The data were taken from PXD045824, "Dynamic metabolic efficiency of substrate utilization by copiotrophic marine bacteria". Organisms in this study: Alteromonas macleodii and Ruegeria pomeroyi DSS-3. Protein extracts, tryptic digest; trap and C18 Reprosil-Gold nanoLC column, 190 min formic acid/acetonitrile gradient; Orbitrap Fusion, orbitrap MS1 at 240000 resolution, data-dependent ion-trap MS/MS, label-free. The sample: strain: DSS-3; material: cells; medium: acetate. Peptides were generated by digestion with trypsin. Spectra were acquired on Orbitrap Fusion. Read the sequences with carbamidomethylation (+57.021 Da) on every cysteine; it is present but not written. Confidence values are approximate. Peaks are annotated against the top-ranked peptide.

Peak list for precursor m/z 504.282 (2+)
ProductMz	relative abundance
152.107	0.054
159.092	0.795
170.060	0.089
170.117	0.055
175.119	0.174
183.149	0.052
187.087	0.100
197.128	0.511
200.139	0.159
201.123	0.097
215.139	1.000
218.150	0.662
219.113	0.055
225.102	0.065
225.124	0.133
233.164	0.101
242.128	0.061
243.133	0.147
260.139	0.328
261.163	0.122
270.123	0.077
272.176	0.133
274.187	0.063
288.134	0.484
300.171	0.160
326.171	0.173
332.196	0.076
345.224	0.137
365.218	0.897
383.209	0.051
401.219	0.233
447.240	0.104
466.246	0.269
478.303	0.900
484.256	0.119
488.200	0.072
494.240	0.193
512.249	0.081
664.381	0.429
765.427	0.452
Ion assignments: 218.15 = y2 +AK, 365.22 = y3 +F, 478.30 = y4 +L, 664.38 = y5 +W, 765.43 = y6 +T, 243.13 = b2 +EL, 200.14 = y2-H2O, 201.12 = y2-NH3, 225.12 = b2-H2O, 326.17 = b3-H2O, 512.25 = b4-H2O, 215.14 = a2, 219.11 = int. FA, 260.14 = int. TW-CO, 270.12 = int. TW-H2O, 272.18 = int. WL-CO, 288.13 = int. TW, 300.17 = int. WL, 332.20 = int. LFA, 383.21 = int. LTW-H2O, 401.22 = int. LTW, 447.24 = int. WLF, 159.09 = Imm-W
Match: ELTWLFAK
Reliability: 0.99
Lower-ranked matches: nothing close
Formula: C50H74N10O12 | Explained intensity: 77% | Bonds covered: 5 of 7 | From protein: ATP-dependent RNA helicase, DEAD/DEAH box family (SPO3833, Q5LLT8) | Location: 87-94